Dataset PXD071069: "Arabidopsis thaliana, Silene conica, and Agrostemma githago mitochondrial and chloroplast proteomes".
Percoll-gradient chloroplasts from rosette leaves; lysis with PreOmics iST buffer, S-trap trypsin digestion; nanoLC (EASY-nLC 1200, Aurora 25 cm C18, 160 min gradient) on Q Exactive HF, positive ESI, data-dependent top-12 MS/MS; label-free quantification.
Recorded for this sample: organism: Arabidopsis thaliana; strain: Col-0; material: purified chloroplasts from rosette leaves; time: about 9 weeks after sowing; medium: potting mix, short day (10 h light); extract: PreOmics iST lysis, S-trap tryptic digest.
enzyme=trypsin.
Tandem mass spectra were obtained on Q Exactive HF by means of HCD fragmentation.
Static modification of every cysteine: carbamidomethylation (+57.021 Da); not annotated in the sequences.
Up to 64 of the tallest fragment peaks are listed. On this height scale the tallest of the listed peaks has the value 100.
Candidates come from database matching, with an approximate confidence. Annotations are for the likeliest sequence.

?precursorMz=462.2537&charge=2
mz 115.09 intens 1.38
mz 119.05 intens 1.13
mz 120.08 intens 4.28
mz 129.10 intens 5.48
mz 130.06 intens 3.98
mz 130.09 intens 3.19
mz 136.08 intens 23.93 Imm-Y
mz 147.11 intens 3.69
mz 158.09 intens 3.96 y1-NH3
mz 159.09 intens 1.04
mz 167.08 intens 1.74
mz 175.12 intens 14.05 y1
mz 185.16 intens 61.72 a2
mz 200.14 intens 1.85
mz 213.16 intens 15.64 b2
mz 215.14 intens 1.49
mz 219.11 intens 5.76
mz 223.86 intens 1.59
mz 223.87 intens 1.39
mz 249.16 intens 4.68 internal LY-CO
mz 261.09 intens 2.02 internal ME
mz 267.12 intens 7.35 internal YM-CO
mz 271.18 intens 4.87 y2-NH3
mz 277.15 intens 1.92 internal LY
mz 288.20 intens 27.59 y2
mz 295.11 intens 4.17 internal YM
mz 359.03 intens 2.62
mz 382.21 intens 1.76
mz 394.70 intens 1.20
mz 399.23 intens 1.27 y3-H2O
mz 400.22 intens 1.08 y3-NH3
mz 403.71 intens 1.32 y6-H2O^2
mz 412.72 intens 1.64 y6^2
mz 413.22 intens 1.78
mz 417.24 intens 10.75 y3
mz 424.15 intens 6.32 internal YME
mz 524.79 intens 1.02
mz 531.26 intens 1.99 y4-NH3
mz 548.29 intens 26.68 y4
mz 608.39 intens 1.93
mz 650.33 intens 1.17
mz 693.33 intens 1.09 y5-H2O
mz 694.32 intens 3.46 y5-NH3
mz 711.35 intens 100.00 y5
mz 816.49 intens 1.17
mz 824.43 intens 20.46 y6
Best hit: VLYMEIR [almost certain]
Mods: none
Formula: C42H70N10O11S
Theoretical neutral mass: 922.4946 Da
Error: -1.9 ppm
Backbone bonds with an ion: 6 of 6
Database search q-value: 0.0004
Observed mass: 922.493 Da